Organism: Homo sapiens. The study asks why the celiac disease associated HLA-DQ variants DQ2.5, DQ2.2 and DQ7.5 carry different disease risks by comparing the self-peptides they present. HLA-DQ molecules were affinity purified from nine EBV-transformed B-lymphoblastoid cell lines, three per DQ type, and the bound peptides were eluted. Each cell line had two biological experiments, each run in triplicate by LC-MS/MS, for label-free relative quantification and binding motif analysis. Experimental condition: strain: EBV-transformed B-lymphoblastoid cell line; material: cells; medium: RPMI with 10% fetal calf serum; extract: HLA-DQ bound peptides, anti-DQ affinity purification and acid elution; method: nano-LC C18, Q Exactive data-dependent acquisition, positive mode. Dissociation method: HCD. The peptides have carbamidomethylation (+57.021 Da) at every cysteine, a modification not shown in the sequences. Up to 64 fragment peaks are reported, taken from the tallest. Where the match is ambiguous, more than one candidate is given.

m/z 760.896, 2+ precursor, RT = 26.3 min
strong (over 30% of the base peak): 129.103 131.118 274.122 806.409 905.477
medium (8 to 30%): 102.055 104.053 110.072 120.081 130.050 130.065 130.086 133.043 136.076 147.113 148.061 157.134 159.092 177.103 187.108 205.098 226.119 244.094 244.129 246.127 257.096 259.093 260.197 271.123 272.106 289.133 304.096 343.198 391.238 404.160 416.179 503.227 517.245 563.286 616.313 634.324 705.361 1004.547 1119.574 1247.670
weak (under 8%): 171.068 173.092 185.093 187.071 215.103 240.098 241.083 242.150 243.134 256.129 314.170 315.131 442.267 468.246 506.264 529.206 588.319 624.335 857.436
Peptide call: ICKDVVTAAGDMLK
Probability: 99%
Theoretical neutral mass: 1519.7738 Da
Source protein: Prosaposin (PSAP, P07602)
Taxon: Homo sapiens
Precursor neutral mass: 1519.777 Da
Stretches of unproven order: I1-C2
Ion assignments:
ion	m/z
imm. M	104.053
y1-H2O+	129.103
y1-NH3+	130.086
imm. C(cam)	133.043
y1+	147.113
internal-TAA-H2O	226.119
internal-AGD	244.094
internal-TAA	244.129
a2+	246.127
y2+	260.197
b2+	274.122
internal-GDM	304.096
internal-DVV	314.170
internal-AAGD	315.131
internal-KDV	343.198
y3+	391.238
internal-CKD	404.160
internal-KDVV	442.267
internal-CKDV	503.227
y4+	506.264
b4+	517.245
y5+	563.286
a5+	588.319
b5+	616.313
y12++	624.335
y6+	634.324
y7+	705.361
y8+	806.409
y9+	905.477
y10+	1004.547
y11+	1119.574
y12+	1247.670